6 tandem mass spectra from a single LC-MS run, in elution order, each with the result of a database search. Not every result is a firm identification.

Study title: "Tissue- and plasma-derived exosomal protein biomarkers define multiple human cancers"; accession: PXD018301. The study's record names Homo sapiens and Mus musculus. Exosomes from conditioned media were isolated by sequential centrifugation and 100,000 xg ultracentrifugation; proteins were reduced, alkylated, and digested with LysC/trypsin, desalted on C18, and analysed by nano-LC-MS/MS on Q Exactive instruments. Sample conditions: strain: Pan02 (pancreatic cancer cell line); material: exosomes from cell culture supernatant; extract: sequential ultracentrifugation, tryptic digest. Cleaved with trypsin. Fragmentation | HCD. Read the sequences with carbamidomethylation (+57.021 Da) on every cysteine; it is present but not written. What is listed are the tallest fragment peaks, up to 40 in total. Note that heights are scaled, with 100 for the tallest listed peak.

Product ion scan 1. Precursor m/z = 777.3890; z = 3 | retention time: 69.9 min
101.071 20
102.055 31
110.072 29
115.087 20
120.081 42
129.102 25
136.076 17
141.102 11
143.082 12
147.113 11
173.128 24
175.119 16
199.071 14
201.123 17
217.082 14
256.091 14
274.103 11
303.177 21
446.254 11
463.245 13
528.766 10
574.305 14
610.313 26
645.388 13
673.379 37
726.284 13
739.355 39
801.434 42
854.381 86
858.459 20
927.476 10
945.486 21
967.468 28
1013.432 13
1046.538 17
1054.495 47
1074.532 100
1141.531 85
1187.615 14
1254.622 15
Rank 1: AAFRQVQGSEISSIDEFCRK with an M+2 precursor
Posterior probability: 99%
Modifications: only the fixed ones
Elemental formula: C99H158N30O33S
Matched intensity: 88%
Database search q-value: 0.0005
Measured neutral mass: 2329.145 Da (M+2 peak)
Assignments: 147.11 -> y1; 463.25 -> y3; 610.31 -> y4; 739.36 -> y5; 854.38 -> y6; 967.47 -> y7; 1054.50 -> y8; 1141.53 -> y9; 1254.62 -> y10; 143.08 -> b2; 446.25 -> b4; 574.31 -> b5; 673.38 -> b6; 801.43 -> b7; 858.46 -> b8; 945.49 -> b9; 1074.53 -> b10; 1187.62 -> b11; 129.10 -> y1-H2O; 927.48 -> b9-H2O; 528.77 -> b10-H2O 2+; 115.09 -> a2; 645.39 -> a6; 1046.54 -> a10; 173.13 -> int IS-CO; 199.07 -> int SE-H2O; 201.12 -> int IS; 217.08 -> int SE; 256.09 -> int GSE-H2O; 274.10 -> int GSE; 101.07 -> Imm-Q; 102.06 -> Imm-E; 120.08 -> Imm-F

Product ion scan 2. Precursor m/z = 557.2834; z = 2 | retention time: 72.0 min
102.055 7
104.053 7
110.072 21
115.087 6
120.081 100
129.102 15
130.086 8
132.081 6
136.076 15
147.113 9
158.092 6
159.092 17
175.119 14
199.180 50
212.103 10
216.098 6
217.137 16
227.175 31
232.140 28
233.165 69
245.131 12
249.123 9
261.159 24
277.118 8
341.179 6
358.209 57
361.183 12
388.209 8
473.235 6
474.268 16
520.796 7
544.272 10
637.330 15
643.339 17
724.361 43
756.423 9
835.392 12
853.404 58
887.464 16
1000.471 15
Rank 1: LFESYIEGR
Posterior probability: 99%
Modifications: none
Elemental formula: C51H76N12O16
Matched intensity: 56%
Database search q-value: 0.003
Measured neutral mass: 1112.552 Da
Assignments: 175.12 -> y1; 232.14 -> y2; 361.18 -> y3; 474.27 -> y4; 637.33 -> y5; 724.36 -> y6; 853.40 -> y7; 1000.47 -> y8; 261.16 -> b2; 158.09 -> y1-NH3; 835.39 -> y7-H2O; 233.17 -> a2; 249.12 -> int FE-CO; 277.12 -> int FE; 102.06 -> Imm-E; 120.08 -> Imm-F; 136.08 -> Imm-Y

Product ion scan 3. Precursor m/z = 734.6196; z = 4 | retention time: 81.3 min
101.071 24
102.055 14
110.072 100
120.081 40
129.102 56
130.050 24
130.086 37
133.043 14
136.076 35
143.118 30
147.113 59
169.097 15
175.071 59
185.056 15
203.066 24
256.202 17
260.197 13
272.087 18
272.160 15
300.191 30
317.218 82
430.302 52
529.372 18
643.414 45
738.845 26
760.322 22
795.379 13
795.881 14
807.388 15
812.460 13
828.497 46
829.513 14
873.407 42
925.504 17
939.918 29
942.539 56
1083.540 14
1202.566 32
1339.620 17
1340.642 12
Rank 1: DSSAARN(+0.98)GLLTDHHICEINGQNVIGLK with an M+2 precursor
Posterior probability: 90%
Modifications: deamidation on N7
Elemental formula: C122H201N39O43S
Matched intensity: 80%
Measured neutral mass: 2934.449 Da (M+2 peak)
Assignments: 147.11 -> y1; 260.20 -> y2; 317.22 -> y3; 430.30 -> y4; 529.37 -> y5; 643.41 -> y6; 828.50 -> y8; 942.54 -> y9; 203.07 -> b2; 760.32 -> b8; 873.41 -> b9; 1202.57 -> b12; 1339.62 -> b13; 738.85 -> b14 2+; 795.38 -> b15 2+; 939.92 -> b17 2+; 129.10 -> y1-H2O; 130.09 -> y1-NH3; 300.19 -> y3-NH3; 925.50 -> y9-NH3; 185.06 -> b2-H2O; 272.09 -> b3-H2O; 175.07 -> a2; 101.07 -> Imm-Q; 102.06 -> Imm-E; 110.07 -> Imm-H; 133.04 -> Imm-C(cam); 795.88 -> b15 2+ 13C

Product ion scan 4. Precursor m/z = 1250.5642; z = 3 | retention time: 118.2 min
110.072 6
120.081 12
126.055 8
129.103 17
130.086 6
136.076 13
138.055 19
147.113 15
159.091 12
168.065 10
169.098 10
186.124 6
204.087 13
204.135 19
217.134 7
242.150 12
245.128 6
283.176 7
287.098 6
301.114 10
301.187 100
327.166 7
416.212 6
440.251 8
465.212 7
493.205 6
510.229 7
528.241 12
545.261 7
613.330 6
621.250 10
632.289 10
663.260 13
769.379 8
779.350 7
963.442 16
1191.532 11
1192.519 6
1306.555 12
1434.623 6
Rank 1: LGGN(+0.98)GQLQYWPFSSSDLYNWKNNNPSFSEDPGK with an M+2 precursor
Posterior probability: 80%
Other possibilities: LGGNGQ(+0.98)LQYWPFSSSDLYNWKNNNPSFSEDPGK with an M+2 precursor (confidence 5%)
Measured neutral mass: 3748.671 Da (M+2 peak)
Assignments (best match): 147.11 -> y1; 204.14 -> y2; 301.19 -> y3; 416.21 -> y4; 545.26 -> y5; 632.29 -> y6; 779.35 -> y7; 963.44 -> y9; 1191.53 -> y11; 528.24 -> b6; 769.38 -> b8; 129.10 -> y1-H2O; 130.09 -> y1-NH3; 186.12 -> y2-H2O; 283.18 -> y3-H2O; 510.23 -> b6-H2O; 217.13 -> int PF-CO; 242.15 -> int QL; 245.13 -> int PF; 287.10 -> int GGN(+0.98)G; 301.11 -> int N(+0.98)GQ; 621.25 -> int PFSSSD; 663.26 -> int PSFSED; 120.08 -> Imm-F; 136.08 -> Imm-Y; 159.09 -> Imm-W

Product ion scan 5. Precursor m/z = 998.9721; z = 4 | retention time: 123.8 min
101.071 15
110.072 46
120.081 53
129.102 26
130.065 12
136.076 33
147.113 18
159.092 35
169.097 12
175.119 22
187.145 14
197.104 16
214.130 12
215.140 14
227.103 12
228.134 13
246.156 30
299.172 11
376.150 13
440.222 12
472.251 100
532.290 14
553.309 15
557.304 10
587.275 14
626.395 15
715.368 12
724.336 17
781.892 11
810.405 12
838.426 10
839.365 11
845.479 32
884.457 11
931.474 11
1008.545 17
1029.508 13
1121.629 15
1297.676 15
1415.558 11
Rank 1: GRPEIPSFWLNHQGIQIVCETLTECWDHDPEAR with an M+2 precursor
Posterior probability: 75%
Other possibilities: GRPEIPSFWLNHQGIQ(+0.98)IVCETLTECWDHDPEAR with an M+1 precursor (confidence 10%)
Measured neutral mass: 3991.859 Da (M+2 peak)
Assignments (best match): 175.12 -> y1; 246.16 -> y2; 472.25 -> y4; 587.28 -> y5; 724.34 -> y6; 839.37 -> y7; 1415.56 -> y11; 214.13 -> b2; 440.22 -> b4; 553.31 -> b5; 884.46 -> b8; 1297.68 -> b11; 781.89 -> b13 2+; 810.41 -> b14 2+; 197.10 -> b2-NH3; 187.15 -> int TL-CO; 215.14 -> int TL; 227.10 -> int PE; 228.13 -> int LN; 299.17 -> int QGI; 101.07 -> Imm-Q; 110.07 -> Imm-H; 120.08 -> Imm-F; 159.09 -> Imm-W

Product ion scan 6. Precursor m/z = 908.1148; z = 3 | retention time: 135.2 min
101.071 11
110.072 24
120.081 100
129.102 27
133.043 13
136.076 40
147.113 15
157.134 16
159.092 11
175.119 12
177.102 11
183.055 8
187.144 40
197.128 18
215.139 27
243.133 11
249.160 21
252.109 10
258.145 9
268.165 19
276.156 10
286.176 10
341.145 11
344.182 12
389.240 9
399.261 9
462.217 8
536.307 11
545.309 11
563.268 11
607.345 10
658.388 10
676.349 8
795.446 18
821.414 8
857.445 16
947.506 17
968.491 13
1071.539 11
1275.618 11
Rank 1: AINGQHSLFCLGFGFDVSYAFLEK with an M+2 precursor
Posterior probability: 90%
Modifications: only the fixed ones
Elemental formula: C127H182N30O35S
Matched intensity: 59%
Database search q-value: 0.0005
Measured neutral mass: 2721.323 Da (M+2 peak)
Assignments: 147.11 -> y1; 276.16 -> y2; 389.24 -> y3; 536.31 -> y4; 607.35 -> y5; 857.45 -> y7; 1071.54 -> y9; 1275.62 -> y11; 821.41 -> b8; 968.49 -> b9; 129.10 -> y1-H2O; 258.15 -> y2-H2O; 157.13 -> a2; 215.14 -> int LE-CO; 243.13 -> int LE; 101.07 -> Imm-Q; 110.07 -> Imm-H; 120.08 -> Imm-F; 133.04 -> Imm-C(cam); 136.08 -> Imm-Y